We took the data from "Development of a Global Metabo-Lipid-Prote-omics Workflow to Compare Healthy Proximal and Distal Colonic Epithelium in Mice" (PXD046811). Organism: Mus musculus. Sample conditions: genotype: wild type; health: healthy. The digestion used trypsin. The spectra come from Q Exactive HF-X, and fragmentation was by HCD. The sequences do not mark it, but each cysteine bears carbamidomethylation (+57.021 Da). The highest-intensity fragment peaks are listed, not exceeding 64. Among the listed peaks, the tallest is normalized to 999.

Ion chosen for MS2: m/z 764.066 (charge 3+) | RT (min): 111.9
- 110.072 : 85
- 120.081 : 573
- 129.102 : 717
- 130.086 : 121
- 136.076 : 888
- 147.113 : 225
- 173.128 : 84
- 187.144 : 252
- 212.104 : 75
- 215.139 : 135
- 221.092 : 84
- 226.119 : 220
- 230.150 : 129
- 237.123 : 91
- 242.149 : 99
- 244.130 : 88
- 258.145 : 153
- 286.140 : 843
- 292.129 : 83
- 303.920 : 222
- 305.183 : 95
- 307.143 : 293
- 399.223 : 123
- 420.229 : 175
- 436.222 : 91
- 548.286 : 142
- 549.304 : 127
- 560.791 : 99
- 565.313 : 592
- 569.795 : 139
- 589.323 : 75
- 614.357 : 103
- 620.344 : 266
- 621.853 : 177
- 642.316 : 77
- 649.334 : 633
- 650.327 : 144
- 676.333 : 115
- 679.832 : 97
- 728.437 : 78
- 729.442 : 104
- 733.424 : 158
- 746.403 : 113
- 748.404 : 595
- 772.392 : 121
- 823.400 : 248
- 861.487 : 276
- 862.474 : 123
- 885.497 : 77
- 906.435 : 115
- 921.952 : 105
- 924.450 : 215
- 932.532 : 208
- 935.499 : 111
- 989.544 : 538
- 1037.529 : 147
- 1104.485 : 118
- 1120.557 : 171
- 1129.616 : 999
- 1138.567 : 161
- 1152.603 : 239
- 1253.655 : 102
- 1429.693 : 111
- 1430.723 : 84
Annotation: y1 (147.113) | y2 (307.143) | y3 (420.229) | y4 (548.286) | y5 (649.334) | y6 (748.404) | y7 (861.487) | y8 (932.532) | y9 (989.544) | y10 (1152.603) | y11 (1253.655) | b6 (676.333) | b7 (823.400) | b8 (924.450) | b9 (1037.529) | b10^2 (569.795) | b12^2 (679.832) | b13 (1429.693) | y1-H2O (129.102) | y1-NH3 (130.086) | b8-H2O (906.435) | b10-H2O (1120.557) | b10-H2O^2 (560.791) | b11-H2O^2 (642.316) | int TL-CO (187.144) | int TL (215.139) | int YG (221.092) | int QL (242.149) | int YGA (292.129) | imm. F (120.081) | imm. Y (136.076)
Possible identities:
  KMSSELFTLTYGALVTQLCK (prob. 99%)
Modifications: only the fixed ones; Share of listed intensity explained: 56%; Bond coverage: 14 of 19; Taxon: Mus musculus